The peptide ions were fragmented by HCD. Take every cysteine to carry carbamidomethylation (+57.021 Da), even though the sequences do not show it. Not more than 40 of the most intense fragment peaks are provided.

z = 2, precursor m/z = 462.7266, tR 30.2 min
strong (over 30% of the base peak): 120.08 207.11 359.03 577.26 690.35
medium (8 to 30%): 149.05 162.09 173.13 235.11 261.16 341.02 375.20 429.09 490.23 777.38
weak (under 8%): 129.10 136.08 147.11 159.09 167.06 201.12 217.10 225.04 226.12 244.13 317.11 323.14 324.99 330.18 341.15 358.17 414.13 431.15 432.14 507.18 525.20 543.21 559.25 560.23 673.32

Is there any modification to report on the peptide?
No, none to report.

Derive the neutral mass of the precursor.
Multiplying (m/z − 1.00728) by 2 gives a neutral mass of 923.439 Da.

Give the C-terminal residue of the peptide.
Lysine (K)

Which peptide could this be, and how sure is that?
FSISDNNK [0.99]

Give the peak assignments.
120.08 [F immonium]; 129.10 [y1-H2O]; 147.11 [y1]; 173.13 [internal SI-CO]; 201.12 [internal SI]; 207.11 [a2]; 217.10 [b2-H2O]; 235.11 [b2]; 244.13 [y2-NH3]; 261.16 [y2]; 317.11 [internal SDN]; 330.18 [b3-H2O]; 358.17 [y3-NH3]; 375.20 [y3]; 431.15 [internal SDNN]; 490.23 [y4]; 559.25 [y5-H2O]; 560.23 [y5-NH3]; 577.26 [y5]; 673.32 [y6-NH3]; 690.35 [y6]; 777.38 [y7]

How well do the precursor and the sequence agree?
The calculated m/z equals 462.7247; accordingly, the error equals +4.1 ppm.